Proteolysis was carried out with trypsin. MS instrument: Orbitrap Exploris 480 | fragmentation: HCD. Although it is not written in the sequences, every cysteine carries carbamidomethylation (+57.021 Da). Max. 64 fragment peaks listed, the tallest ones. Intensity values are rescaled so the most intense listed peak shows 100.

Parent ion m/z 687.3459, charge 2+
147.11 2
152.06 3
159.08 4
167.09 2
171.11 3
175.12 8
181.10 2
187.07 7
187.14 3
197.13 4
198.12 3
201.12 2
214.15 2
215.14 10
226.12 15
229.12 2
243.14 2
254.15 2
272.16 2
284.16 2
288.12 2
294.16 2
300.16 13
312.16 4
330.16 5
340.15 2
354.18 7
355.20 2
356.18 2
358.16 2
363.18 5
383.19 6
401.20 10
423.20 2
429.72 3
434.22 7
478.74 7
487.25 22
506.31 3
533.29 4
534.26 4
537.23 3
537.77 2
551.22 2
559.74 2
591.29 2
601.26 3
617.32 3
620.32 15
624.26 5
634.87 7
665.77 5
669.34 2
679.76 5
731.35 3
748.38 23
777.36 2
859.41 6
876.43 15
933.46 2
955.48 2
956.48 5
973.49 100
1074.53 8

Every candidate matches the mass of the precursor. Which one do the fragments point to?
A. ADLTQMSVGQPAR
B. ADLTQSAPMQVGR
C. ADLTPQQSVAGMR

Option C.

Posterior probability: 0.99
Interpreted peaks: 159.08 (a2) | 171.11 (internal VA) | 175.12 (y1) | 187.07 (b2) | 187.14 (internal LT-CO) | 197.13 (internal LT-H2O) | 198.12 (internal PQ-CO) | 201.12 (internal DL-CO) | 215.14 (internal LT) | 226.12 (internal PQ) | 229.12 (internal DL) | 272.16 (a3) | 300.16 (b3) | 312.16 (internal DLT-H2O) | 330.16 (internal DLT) | 354.18 (internal PQQ) | 363.18 (y3) | 383.19 (b4-H2O) | 401.20 (b4) | 429.72 (y8-H2O²⁺) | 434.22 (y4) | 478.74 (y9-NH3²⁺) | 487.25 (y9²⁺) | 533.29 (y5) | 537.77 (y10²⁺) | 620.32 (y6) | 731.35 (y7-NH3) | 748.38 (y7) | 859.41 (y8-NH3) | 876.43 (y8) | 955.48 (y9-H2O) | 973.49 (y9) | 1074.53 (y10)